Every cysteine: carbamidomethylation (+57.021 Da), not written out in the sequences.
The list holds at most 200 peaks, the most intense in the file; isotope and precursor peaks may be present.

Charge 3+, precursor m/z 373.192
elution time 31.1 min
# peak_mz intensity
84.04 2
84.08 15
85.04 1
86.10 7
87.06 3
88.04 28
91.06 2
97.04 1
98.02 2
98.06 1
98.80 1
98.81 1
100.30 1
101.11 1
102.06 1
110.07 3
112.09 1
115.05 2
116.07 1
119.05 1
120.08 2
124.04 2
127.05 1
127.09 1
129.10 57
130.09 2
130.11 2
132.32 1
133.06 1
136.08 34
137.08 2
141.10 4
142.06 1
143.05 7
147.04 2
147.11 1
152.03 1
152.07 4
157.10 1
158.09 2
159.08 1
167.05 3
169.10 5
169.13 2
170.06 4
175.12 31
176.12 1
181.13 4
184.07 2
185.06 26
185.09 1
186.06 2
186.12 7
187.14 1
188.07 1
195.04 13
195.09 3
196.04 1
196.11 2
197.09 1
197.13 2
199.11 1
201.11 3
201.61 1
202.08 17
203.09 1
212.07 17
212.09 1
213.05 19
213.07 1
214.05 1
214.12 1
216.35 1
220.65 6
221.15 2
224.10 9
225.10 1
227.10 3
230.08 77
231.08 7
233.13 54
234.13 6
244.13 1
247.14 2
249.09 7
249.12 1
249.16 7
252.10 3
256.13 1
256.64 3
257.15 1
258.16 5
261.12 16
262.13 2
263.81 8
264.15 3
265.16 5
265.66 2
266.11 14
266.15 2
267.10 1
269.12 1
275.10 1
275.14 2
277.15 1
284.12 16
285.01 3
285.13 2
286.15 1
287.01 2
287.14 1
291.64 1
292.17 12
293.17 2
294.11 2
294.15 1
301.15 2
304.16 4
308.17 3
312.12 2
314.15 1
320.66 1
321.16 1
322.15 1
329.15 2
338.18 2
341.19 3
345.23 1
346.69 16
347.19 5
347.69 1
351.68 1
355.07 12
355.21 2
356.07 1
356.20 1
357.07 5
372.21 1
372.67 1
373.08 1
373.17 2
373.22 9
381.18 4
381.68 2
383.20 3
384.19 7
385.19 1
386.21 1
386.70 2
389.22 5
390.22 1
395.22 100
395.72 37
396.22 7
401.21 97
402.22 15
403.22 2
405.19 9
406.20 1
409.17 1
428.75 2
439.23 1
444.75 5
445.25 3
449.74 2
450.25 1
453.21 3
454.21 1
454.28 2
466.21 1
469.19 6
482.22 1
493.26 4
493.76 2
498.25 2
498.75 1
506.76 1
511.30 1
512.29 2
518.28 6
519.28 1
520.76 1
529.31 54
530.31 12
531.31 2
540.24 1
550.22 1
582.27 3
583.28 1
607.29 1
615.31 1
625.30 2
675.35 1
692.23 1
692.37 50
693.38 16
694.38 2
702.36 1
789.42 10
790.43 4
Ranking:
  DNVPYKPER	99%
Chemical formula: C49H76N14O16
Monoisotopic mass: 1116.5564 Da
Matched intensity: 70%
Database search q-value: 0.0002
Protein match: Dipeptidyl-peptidase (PBR_0035, D8DXK2)
Residues: 246-254
Taxon: Segatella baroniae
Measured neutral mass: 1116.554 Da
Residues whose order the peaks leave open: D1-N2
Annotation: 395.22 is y6^2, 401.21 is y3, 230.08 is b2, 529.31 is y4, 233.13 is internal-PY-CO, 692.37 is y5, 395.72 is y6^2+i, 136.08 is imm Y, 175.12 is y1, 88.04 is a1, 213.05 is b2-NH3, 212.07 is b2-H2O, 202.08 is a2, 693.38 is y5+i, 346.69 is y5^2, 261.12 is internal-PY, 84.08 is imm K-NH3, 402.22 is y3+i, 530.31 is y4+i, 292.17 is internal-YK, 789.42 is y6, 263.81 is y6^3, 396.22 is y6^2+2i, 186.12 is internal-NV-CO, 231.08 is b2+i, 384.19 is y3-NH3, 234.13 is internal-PY-CO+i, 265.16 is y4^2, 389.22 is internal-PYK, 444.75 is y7^2, 347.19 is y5^2+i, 493.26 is y8-NH3^2, 790.43 is y6+i, 304.16 is y2, 383.20 is y3-H2O, 201.11 is y3^2, 445.25 is y7^2+i, 227.10 is internal-PE, 256.64 is y4-NH3^2, 264.15 is y6^3+i, 87.06 is imm N, 512.29 is y4-NH3, 493.76 is y8-NH3^2+i, 694.38 is y5+2i, 197.13 is internal-VP, 312.12 is b3-NH3, 169.13 is internal-VP-CO, 262.13 is internal-PY+i, 329.15 is b3, 403.22 is y3+2i, 158.09 is y1-NH3, 386.70 is y6-NH3^2, 137.08 is imm Y+i, 84.04 is imm E-H2O, 293.17 is internal-YK+i, 265.66 is y4^2+i, 301.15 is a3, 531.31 is y4+2i, 675.35 is y5-NH3, 214.05 is b2-NH3+i, 409.17 is b4-NH3, 176.12 is y1+i, 511.30 is y4-H2O, 112.09 is imm R-NH3, 214.12 is internal-NV, 385.19 is y3-NH3+i, 615.31 is internal-PYKPE, 390.22 is internal-PYK+i, 101.11 is imm K, 257.15 is y4-NH3^2+i, 203.09 is a2+i, 213.07 is b2-H2O+i, 102.06 is imm E, 386.21 is y6-H2O^2, 287.14 is y2-NH3, 199.11 is internal-PE-CO, 347.69 is y5^2+2i, 286.15 is y2-H2O, 201.61 is y3^2+i

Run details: The sample originates from Segatella baroniae B14. Recorded for this sample: strain: B14; material: cells; medium: M2-B. Digested with trypsin. For these measurements the instrument was Q Exactive HF and fragmentation was done by HCD.